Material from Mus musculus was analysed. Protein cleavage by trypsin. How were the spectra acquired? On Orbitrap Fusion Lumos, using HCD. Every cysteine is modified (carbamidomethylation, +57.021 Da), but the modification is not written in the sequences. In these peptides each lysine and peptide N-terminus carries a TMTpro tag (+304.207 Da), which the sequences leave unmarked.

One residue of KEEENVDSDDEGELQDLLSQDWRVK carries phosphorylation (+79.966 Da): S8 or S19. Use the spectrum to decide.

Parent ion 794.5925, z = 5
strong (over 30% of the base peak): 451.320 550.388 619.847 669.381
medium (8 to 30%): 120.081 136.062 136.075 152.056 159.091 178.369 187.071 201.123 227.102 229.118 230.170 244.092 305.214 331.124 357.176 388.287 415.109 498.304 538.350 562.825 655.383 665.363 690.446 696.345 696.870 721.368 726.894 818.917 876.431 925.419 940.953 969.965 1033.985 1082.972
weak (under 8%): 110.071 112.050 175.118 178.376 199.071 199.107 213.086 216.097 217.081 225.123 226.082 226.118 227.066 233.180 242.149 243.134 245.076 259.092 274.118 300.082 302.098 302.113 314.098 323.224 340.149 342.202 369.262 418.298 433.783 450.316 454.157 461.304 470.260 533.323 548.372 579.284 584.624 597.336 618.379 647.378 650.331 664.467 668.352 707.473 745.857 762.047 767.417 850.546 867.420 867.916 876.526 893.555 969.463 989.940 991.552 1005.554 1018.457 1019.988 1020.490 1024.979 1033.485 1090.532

S8 accounts for b10 2+ at 925.419, b12 2+ at 1018.457 and b13 2+ at 1082.972, which S19 cannot do. The site is S8, that is, KEEENVDS[+79.9663]DDEGELQDLLSQDWRVK.

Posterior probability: 90%
Labelled peaks: y1 451.320 | y2 550.388 | b5 2+ 619.847 | b6 2+ 669.381 | b13-H3PO4 2+ 1033.985 | b10-H3PO4 2+ 876.431 | immonium W 159.091 | int LQD 357.176 | whole tag 305.214 | b7 2+ 726.894 | b9-H3PO4 2+ 818.917 | b11-H3PO4 2+ 940.953 | int SQD 331.124 | int EN 244.092 | b3 2+ 498.304 | b13 2+ 1082.972 | b4 2+ 562.825 | int EG 187.071 | int LS 201.123 | int DL 229.118 | b10 2+ 925.419 | b1 2+ 369.262 | int DE 245.076 | int LQ 242.149 | int SQ 216.097 | b2 2+ 433.783 | int EN-H2O 226.082 | int DE-H2O 227.066 | b14-H3PO4 2+ 1090.532 | int EE 259.092 | b12 2+ 1018.457 | int DW 302.113 | b12-H3PO4 2+ 969.463 | int DLL 342.202 | b11 2+ 989.940 | int LQDL 470.260 | int DW-CO 274.118 | int DEG 302.098 | int DE-CO 217.081 | int EL-H2O 225.123 | int EL 243.134